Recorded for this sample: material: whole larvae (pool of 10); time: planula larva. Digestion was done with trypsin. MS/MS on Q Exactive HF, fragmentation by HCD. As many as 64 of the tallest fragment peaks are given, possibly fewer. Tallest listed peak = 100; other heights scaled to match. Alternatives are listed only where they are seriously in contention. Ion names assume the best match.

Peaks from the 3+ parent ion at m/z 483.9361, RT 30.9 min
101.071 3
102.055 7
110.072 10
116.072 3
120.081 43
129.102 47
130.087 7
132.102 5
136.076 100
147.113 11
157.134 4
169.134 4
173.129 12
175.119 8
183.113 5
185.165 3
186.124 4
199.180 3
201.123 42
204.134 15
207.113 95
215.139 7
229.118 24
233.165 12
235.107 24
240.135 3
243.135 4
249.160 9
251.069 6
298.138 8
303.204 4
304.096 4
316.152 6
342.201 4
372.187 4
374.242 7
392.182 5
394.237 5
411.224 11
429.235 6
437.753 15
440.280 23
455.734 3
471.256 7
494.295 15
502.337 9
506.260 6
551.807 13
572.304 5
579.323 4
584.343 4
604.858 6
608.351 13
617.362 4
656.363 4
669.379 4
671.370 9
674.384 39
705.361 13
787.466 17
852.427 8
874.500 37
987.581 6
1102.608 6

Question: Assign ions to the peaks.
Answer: 147.11 (y1 +K); 204.13 (y2 +G); 303.20 (y3 +V); 374.24 (y4 +A); 502.34 (y5 +K); 617.36 (y6 +D); 674.38 (y7 +G); 787.47 (y8 +I); 394.24 (y8++); 874.50 (y9 +S); 437.75 (y9++); 987.58 (y10 +I); 494.30 (y10++); 1102.61 (y11 +D); 551.81 (y11++); 608.35 (y12++ +L); 235.11 (b2 +AY); 129.10 (y1-H2O); 130.09 (y1-NH3); 186.12 (y2-H2O); 429.24 (y9-NH3++); 207.11 (a2); 173.13 (internal IS-CO); 183.11 (internal IS-H2O); 201.12 (internal IS); 229.12 (internal LD); 298.14 (internal DIS-H2O); 316.15 (internal DIS); 342.20 (internal LDI); 372.19 (internal GDKA); 392.18 (internal YLD); 136.08 (Imm-Y)

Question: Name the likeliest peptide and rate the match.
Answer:
1. AYLDISIGDKAVGK	almost certain

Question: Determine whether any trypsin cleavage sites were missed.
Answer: n = 1; after K10.

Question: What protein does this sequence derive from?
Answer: peptidylprolyl isomerase (pdam_00014048, A0A3M6TUJ7, Pocillopora damicornis), residues 219 to 232; the same sequence is also encoded elsewhere (other genes: 1).

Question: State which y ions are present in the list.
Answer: y1, y2, y3, y4, y5, y6, y7, y8, y9, y10, y11 and y12.

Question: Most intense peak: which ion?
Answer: mz=136.076; ion=Imm-Y; description=the immonium ion of tyrosine